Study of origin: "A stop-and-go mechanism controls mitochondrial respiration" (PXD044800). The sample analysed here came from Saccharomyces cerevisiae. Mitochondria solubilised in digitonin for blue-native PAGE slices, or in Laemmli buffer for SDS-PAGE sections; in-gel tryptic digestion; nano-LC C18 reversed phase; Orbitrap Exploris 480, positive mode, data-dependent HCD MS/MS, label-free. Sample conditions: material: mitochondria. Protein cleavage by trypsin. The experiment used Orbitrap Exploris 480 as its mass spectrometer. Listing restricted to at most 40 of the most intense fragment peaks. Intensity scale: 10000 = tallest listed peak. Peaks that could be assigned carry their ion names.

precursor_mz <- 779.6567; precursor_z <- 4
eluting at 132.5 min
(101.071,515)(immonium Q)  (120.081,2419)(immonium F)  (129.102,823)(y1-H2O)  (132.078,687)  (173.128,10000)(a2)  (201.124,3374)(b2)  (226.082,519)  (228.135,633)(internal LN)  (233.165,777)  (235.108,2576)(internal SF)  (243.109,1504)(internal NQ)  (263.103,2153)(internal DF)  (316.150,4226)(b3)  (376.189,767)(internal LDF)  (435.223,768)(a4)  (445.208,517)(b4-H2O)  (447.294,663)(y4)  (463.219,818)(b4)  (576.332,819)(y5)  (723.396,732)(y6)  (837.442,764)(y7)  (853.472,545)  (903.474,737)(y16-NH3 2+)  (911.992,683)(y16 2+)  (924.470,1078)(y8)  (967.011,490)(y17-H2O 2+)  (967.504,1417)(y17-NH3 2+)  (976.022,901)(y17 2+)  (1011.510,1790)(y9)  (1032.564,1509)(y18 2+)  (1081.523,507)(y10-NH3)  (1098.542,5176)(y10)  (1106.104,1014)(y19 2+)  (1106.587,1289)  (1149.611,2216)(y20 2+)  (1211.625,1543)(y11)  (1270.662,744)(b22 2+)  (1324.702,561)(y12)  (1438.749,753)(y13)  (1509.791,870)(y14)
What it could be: {"SLDFLNQSFIQQK(cam)ANLLSSSNFEATKK": "70%"}